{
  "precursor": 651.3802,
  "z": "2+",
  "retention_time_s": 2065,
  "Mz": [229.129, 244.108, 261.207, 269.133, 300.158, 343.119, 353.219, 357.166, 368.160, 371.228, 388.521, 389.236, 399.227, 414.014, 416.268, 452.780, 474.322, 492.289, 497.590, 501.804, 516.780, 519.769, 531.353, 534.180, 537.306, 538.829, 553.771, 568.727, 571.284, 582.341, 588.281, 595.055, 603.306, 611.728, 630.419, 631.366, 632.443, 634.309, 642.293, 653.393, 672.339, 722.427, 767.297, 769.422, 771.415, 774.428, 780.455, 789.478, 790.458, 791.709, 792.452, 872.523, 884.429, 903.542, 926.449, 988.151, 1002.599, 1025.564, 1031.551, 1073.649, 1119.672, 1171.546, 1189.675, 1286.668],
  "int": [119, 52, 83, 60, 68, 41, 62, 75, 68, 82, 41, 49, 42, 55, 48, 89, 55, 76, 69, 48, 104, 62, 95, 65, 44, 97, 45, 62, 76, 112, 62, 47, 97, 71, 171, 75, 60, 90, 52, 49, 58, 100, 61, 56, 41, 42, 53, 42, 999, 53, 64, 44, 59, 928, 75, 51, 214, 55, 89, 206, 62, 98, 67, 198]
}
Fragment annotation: y4 (474.322), y5 +G (531.353), y6 +V (630.419), y7 +C[+57.0215] (790.458), y8 +I (903.542), y9 +V (1002.599), y9++ (501.804), y10 +A (1073.649), b3 +LDA (300.158), b4 +V (399.227), b6 +IC[+57.0215] (672.339), b7 +V (771.415)
Best match: LDAVIC[+57.0215]VGTLIK 99%
PTMs: carbamidomethylation on C6; Formula: C58H104N14O17S; Calculated mass: 1300.7425 Da; Intensity explained: 45%; Backbone bonds with an ion: 7 of 11; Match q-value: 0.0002; Residues the ladder does not order: L1-D2, T9-K12

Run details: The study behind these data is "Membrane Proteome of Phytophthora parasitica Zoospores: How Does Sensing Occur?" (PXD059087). Taxonomy: Phytophthora nicotianae. Recorded for this sample: material: zoospore flagella membrane fraction; time: zoospore stage; medium: V8 liquid medium, then 2% water agar for 7 days, zoospores released in water; extract: membrane-enriched (Mem-PER), SDS-PAGE gel band in-gel tryptic digest. Protein digestion was performed with trypsin. MS used: timsTOF Pro.